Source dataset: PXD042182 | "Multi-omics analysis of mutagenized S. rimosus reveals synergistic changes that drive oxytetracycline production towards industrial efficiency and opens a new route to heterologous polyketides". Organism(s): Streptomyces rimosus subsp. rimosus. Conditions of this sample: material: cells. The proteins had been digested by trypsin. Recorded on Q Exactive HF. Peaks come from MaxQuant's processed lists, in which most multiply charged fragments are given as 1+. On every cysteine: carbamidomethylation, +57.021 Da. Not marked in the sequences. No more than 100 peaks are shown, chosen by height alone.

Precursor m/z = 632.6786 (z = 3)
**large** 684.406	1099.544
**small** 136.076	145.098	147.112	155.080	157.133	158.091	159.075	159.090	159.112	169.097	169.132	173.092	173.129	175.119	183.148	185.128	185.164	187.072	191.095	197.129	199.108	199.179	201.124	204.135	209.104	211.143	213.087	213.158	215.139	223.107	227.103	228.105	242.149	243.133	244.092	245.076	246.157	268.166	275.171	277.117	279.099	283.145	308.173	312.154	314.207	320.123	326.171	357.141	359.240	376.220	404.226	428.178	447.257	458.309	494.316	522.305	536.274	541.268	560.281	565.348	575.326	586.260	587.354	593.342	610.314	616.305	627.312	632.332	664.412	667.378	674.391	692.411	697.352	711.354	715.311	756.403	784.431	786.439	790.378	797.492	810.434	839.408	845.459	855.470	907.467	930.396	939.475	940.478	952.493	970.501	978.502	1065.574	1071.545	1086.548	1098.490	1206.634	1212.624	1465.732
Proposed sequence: ATLVHAVYDELPEVLAR, 0.99
Formula: C86H138N22O26
Theoretical neutral mass: 1895.0153 Da
Matched intensity: 72%
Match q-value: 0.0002
From protein: Ribosomal RNA small subunit methyltransferase H (rsmH, A0ABY3Z894)
Position in protein: 77-93
Neutral mass: 1895.014 Da
Assignments: 136.076 -> imm(Y); 145.098 -> a2; 155.080 -> b2-H2O; 157.133 -> internal LA-CO; 158.091 -> y1-NH3; 173.092 -> b2; 175.119 -> y1; 183.148 -> internal LP-CO; 185.128 -> internal LA; 185.164 -> internal LV-CO; 197.129 -> internal TL-H2O; 199.108 -> internal PE-CO; 209.104 -> internal HA; 211.143 -> internal LP; 213.158 -> internal LV; 215.139 -> internal TL; 227.103 -> internal PE; 228.105 -> internal PE M+1; 243.133 -> internal EL; 245.076 -> internal DE; 246.157 -> y2; 268.166 -> b3-H2O; 279.099 -> internal YD; 308.173 -> internal VHA; 314.207 -> internal TLV; 326.171 -> internal PEV; 359.240 -> y3; 458.309 -> y4; 522.305 -> b5; 541.268 -> b10-H2O^2; 565.348 -> a6; 575.326 -> b6-H2O; 587.354 -> y5; 593.342 -> b6; 664.412 -> a7; 667.378 -> y6-NH3; 684.406 -> y6; 692.411 -> b7; 756.403 -> y13^2; 797.492 -> y7; 855.470 -> b8; 952.493 -> b9-H2O; 970.501 -> b9; 1071.545 -> a10; 1099.544 -> b10; 1212.624 -> b11